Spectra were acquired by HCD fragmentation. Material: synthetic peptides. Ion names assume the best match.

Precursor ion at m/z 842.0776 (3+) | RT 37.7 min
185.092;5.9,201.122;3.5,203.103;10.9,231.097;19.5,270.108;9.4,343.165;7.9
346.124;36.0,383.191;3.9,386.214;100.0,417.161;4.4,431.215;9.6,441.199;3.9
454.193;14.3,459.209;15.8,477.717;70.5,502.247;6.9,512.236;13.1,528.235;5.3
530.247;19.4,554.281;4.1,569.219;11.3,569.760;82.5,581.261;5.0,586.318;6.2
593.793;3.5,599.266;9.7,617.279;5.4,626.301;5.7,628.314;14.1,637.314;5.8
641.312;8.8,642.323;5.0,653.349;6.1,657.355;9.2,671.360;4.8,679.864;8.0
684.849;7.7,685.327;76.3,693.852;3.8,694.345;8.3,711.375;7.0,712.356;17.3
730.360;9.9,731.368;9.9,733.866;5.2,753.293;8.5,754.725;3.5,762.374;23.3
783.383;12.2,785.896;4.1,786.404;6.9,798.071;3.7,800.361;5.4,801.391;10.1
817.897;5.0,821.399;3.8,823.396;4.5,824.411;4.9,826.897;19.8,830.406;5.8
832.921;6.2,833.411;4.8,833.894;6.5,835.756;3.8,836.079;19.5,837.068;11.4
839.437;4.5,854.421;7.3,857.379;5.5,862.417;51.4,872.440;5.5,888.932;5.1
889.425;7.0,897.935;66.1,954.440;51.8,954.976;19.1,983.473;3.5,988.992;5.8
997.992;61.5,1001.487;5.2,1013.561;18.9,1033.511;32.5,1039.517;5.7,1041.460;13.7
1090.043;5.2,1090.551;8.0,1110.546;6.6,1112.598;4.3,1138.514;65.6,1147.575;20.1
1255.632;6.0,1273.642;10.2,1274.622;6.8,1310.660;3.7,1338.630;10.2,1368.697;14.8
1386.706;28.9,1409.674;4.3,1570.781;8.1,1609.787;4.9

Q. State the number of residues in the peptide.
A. It has 26 residues.

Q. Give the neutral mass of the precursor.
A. Multiplying (m/z − 1.00728) by 3 gives a neutral mass of 2523.211 Da.

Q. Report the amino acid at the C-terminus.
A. R, that is, arginine.

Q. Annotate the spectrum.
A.
m/z 386.214: y4
m/z 685.327: y7 +PSD
m/z 343.165: y7^2+
m/z 800.361: y8 +D
m/z 857.379: y9 +G
m/z 954.440: y10 +P
m/z 477.717: y10^2+
m/z 1041.460: y11 +S
m/z 1138.514: y12 +P
m/z 569.760: y12^2+
m/z 626.301: y13^2+ +L
m/z 1338.630: y14 +S
m/z 733.866: y15^2+ +K
m/z 762.374: y16^2+ +G
m/z 826.897: y17^2+ +E
m/z 862.417: y18^2+ +A
m/z 897.935: y19^2+ +A
m/z 997.992: y21^2+ +SL
m/z 1033.511: y22^2+ +A
m/z 1090.043: y23^2+ +L
m/z 1147.575: y24^2+ +D
m/z 231.097: b2 +TE
m/z 346.124: b3 +D
m/z 459.209: b4 +L
m/z 530.247: b5 +A
m/z 617.279: b6 +S
m/z 730.360: b7 +L
m/z 801.391: b8 +A
m/z 872.440: b9 +A
m/z 1001.487: b10 +E
m/z 593.793: b12^2+ +GK
m/z 1273.642: b13 +S
m/z 637.314: b13^2+
m/z 1386.706: b14 +L
m/z 693.852: b14^2+
m/z 1570.781: b16 +PS
m/z 785.896: b16^2+
m/z 817.897: y17-18^2+
m/z 888.932: y19-18^2+
m/z 889.425: y19-17^2+
m/z 988.992: y21-18^2+
m/z 441.199: b4-18
m/z 512.236: b5-18
m/z 599.266: b6-18
m/z 712.356: b7-18
m/z 783.383: b8-18
m/z 854.421: b9-18
m/z 983.473: b10-18
m/z 1255.632: b13-18
m/z 628.314: b13-18^2+
m/z 1368.697: b14-18
m/z 684.849: b14-18^2+
m/z 203.103: a2
m/z 431.215: a4
m/z 502.247: a5
m/z 836.079: prec-18^3+
m/z 185.092: internal PS
m/z 201.122: internal SL
m/z 270.108: internal PGD
m/z 454.193: internal PSPGD
m/z 569.219: internal PGDPSD
m/z 786.404: b16^2+ isotope
m/z 1090.551: y23^2+ isotope

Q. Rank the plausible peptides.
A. TEDLASLAAEGKSLPSPGDPSDPGGR
Reliability: 99%

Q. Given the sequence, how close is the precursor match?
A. The calculated m/z is 842.0769, so the error is +0.8 ppm.

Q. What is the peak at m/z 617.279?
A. At m/z 617.279 the ion is b6, which denotes the first 6 residues (TEDLAS), charge 1+.